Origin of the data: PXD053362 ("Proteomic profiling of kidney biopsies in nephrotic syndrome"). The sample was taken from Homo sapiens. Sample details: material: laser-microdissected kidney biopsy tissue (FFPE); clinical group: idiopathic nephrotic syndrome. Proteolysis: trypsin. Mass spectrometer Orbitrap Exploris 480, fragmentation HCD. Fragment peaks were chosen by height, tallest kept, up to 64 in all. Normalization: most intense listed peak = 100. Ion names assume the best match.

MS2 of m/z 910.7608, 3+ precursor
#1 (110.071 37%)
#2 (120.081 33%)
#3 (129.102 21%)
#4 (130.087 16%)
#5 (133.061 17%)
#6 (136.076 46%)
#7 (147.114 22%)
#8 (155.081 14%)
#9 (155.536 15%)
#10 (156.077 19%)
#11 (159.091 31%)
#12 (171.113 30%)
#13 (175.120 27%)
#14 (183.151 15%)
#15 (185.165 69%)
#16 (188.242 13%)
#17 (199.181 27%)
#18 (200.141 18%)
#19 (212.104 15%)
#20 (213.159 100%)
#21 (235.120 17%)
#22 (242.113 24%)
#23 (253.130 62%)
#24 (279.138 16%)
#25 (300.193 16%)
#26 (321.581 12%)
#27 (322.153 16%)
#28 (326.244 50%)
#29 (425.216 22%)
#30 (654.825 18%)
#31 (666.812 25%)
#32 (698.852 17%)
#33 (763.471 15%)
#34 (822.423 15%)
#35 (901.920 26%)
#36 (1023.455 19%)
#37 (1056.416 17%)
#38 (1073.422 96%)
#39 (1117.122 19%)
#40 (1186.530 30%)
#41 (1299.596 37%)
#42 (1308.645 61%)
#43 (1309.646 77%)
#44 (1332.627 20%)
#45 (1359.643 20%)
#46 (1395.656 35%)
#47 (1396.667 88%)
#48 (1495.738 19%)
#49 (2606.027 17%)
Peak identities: y1 +R = 175.120, y3 +YS = 425.216, y9 = 1073.422, y10 +I = 1186.530, y11 +L = 1299.596, b2 +VI = 213.159, b3 +S = 300.193, b13 = 1332.627, y9-NH3 = 1056.416, a2 = 185.165, int. VLI = 326.244, immonium Y = 136.076, immonium W = 159.091
Match: VISAM[Oxidation]VNSLDDNGVLIGNW[Dioxidation]SGDYSR
Estimated confidence: speculative, 35%
Could also be: something else (fair, 65%)